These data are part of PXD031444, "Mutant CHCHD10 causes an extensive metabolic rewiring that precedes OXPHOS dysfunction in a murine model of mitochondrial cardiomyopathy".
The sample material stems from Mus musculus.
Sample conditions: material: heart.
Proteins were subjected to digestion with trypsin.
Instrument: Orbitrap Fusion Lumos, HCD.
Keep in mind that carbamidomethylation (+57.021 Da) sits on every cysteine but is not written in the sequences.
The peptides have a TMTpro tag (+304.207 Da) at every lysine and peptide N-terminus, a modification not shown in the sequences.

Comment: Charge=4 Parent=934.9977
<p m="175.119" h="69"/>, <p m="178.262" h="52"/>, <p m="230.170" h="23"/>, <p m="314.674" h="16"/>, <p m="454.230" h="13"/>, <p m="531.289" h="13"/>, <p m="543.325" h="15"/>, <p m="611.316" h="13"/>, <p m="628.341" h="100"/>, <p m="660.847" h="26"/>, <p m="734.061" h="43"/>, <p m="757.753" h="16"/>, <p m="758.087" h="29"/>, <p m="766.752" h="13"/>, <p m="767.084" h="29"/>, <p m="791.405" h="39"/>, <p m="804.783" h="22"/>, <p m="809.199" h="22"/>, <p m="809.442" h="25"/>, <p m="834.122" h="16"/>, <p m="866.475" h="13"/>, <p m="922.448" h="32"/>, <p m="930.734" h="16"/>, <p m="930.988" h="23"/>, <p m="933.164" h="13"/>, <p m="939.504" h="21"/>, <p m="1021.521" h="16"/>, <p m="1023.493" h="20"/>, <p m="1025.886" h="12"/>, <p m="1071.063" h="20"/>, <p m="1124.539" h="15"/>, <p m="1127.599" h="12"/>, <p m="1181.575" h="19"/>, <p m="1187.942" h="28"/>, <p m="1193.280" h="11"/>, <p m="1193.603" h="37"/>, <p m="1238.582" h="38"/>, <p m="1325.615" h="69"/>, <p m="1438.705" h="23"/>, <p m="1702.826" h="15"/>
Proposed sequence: CDIDIRKDLYANNVLSGGTTMYPGIADR
Match confidence: 90%
Not ruled out: nothing close
Molecular formula: C149[13C]14H264N40[15N]4O51S2
Calculated monoisotopic mass: 3735.9210 Da
Bond coverage: 11 of 27
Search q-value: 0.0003
Neutral mass: 3735.962 Da
Order not shown by the fragments: C1-N13, G24-D27
Peak annotations: y6 = 628.341, y1 = 175.119, y13 = 1325.615, b13³⁺ = 734.061, y7 = 791.405, y12 = 1238.582, y8 = 922.448, b14³⁺ = 767.084, y14 = 1438.705, parent-NH3⁴⁺ M+1 = 930.988, b15³⁺ = 804.783, y9 = 1023.493, parent-NH3⁴⁺ = 930.734, y6²⁺ = 314.674, y10 = 1124.539, internal-PGIAD = 454.230, y6-NH3 = 611.316, y5 = 531.289